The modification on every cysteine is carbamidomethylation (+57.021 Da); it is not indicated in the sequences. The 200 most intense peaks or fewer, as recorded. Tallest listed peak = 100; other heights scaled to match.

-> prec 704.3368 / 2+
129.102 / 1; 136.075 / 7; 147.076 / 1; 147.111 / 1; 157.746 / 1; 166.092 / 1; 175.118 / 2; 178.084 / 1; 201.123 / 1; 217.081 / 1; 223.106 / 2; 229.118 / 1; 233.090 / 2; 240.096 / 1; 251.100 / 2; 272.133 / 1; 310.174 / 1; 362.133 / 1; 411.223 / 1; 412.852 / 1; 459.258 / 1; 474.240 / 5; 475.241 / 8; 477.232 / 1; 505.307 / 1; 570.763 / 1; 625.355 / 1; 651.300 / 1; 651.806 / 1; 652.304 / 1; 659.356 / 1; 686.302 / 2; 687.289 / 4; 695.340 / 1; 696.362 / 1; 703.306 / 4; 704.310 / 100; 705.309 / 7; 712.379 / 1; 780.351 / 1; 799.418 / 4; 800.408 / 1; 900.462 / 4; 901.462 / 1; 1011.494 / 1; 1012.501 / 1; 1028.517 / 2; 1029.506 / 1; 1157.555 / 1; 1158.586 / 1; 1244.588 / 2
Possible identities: {"YSEQTSSTLTYK": "99%"}
Elemental formula: C61H94N14O24
Calculated monoisotopic mass: 1406.6565 Da
Error: +1.8 ppm
Cleavages seen: 10 of 11
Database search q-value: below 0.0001
Measured neutral mass: 1406.659 Da
Annotated peaks: y(1)-H2O+ 129.10, imm. Y 136.08, y(1)+ 147.11, SE internal 217.08, a(2)+ 223.11, b(2)-H2O+ 233.09, b(2)+ 251.10, y(2)+ 310.17, b(3)-H2O+ 362.13, y(3)+ 411.22, y(10)-NH3++ 570.76, y(5)+ 625.36, y(6)+ 712.38, y(7)+ 799.42, y(8)+ 900.46, y(8)+ isotope 901.46, y(9)-NH3+ 1011.49, y(9)-NH3+ isotope 1012.50, y(9)+ 1028.52, y(10)+ 1157.56, y(11)+ 1244.59

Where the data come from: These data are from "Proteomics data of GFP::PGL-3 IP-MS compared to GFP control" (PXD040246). Sample origin: Caenorhabditis elegans. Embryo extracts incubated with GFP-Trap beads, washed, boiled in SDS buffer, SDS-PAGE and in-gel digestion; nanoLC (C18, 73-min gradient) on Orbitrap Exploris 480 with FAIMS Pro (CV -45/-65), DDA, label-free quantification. The sample: material: embryos; treatment: heat stress (26 °C); extract: GFP-Trap immunoprecipitation. Protease: trypsin. The mass spectrometer used was Orbitrap Exploris 480, with HCD as the fragmentation method.